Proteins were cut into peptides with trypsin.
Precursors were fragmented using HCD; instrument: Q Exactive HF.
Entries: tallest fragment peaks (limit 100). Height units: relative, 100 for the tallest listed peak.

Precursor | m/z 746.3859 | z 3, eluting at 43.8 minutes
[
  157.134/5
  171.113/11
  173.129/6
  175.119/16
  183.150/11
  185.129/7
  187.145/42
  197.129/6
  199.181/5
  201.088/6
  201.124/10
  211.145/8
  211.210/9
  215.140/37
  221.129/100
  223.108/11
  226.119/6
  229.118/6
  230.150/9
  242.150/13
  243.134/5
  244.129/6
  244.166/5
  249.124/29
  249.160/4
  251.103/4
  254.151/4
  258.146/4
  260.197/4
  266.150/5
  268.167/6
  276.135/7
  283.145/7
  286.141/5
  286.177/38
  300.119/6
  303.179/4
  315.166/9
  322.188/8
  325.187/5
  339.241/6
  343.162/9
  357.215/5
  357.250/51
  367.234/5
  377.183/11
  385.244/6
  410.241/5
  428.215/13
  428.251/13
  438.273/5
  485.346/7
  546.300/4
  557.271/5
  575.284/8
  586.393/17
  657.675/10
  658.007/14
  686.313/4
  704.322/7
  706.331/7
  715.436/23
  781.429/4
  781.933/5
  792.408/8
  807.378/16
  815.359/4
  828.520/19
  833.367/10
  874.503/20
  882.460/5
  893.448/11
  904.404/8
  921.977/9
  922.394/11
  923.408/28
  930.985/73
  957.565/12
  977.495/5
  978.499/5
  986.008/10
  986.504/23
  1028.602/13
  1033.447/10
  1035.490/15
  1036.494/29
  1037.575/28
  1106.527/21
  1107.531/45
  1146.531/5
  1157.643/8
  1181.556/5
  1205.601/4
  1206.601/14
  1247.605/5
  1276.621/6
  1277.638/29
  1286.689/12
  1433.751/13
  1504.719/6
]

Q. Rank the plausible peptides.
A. TFQPSDKFEEAEIETKPIK
Posterior probability: 0.99

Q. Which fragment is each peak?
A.
221.129 a2
930.985 y16 2+
357.250 y3
249.124 b2
715.436 y6
986.504 y17-NH3 2+
828.520 y7
586.393 y5
1028.602 y9
1433.751 y12
428.215 PSDK internal
957.565 y8
1286.689 y11
377.183 b3
986.008 y17-H2O 2+
921.977 y16-H2O 2+
1157.643 y10
575.284 PSDKF internal
704.322 PSDKFE internal
485.346 y4
339.241 y3-H2O
300.119 PSD internal
882.460 y15 2+
781.933 y13 2+ isotope
260.197 y2
781.429 y13 2+

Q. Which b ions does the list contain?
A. b2 and b3.

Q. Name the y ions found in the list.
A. y2, y3, y4, y5, y6, y7, y8, y9, y10, y11, y12, y13, y15 and y16.

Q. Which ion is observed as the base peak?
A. Peak at m/z 221.129, assigned a2: the first 2 residues (TF), charge 1+, minus CO.

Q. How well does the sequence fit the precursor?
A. Calculated m/z: 746.3827; error: +4.3 ppm.